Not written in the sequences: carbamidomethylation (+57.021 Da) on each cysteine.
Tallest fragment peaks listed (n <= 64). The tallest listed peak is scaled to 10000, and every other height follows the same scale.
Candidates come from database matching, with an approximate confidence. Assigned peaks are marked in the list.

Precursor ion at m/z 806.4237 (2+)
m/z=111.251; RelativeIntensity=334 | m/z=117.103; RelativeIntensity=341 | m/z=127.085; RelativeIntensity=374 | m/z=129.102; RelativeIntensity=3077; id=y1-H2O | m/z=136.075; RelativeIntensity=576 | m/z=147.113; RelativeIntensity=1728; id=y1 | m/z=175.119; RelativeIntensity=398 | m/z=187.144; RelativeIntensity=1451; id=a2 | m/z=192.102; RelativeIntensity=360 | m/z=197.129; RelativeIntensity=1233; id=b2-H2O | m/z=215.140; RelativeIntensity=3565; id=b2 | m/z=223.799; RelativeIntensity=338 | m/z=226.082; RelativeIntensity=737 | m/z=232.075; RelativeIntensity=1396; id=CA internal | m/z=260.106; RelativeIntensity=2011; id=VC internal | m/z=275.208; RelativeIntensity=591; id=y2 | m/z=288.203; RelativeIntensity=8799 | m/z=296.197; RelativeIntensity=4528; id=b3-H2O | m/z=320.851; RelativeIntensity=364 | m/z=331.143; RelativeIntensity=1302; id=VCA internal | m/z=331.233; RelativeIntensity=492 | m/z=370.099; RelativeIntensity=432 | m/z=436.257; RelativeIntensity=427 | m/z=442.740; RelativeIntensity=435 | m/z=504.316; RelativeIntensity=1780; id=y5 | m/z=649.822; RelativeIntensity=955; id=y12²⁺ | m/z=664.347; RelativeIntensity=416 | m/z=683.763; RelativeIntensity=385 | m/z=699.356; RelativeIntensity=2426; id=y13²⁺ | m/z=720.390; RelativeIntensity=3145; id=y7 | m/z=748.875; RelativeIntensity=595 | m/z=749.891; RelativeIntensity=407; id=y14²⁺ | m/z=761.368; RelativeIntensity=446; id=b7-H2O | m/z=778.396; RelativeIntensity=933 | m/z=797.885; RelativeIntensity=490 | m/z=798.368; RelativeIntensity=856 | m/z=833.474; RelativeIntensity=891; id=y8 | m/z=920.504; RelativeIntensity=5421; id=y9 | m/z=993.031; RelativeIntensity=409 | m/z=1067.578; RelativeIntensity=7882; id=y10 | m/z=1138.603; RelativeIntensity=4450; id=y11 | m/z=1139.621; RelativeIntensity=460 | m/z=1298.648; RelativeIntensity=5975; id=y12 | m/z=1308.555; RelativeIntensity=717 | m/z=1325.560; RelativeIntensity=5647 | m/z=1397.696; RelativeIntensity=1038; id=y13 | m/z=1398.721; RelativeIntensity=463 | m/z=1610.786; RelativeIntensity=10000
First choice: LTVCAFSISESAAKK
Posterior probability: 99%
Modifications: only the fixed ones | Chemical formula: C70H118N18O23S | Mass error: -0.6 ppm | Bond coverage: 11 of 14 | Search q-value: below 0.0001 | Organism: Nitrososphaera viennensis | Precursor neutral mass: 1610.833 Da

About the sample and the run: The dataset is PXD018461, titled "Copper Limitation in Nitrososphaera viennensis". The origin of the sample is Nitrososphaera viennensis EN76. The digest was prepared with trypsin. The mass spectrometer was Q Exactive Plus. The software merged each recognised isotope cluster into one peak at charge 1.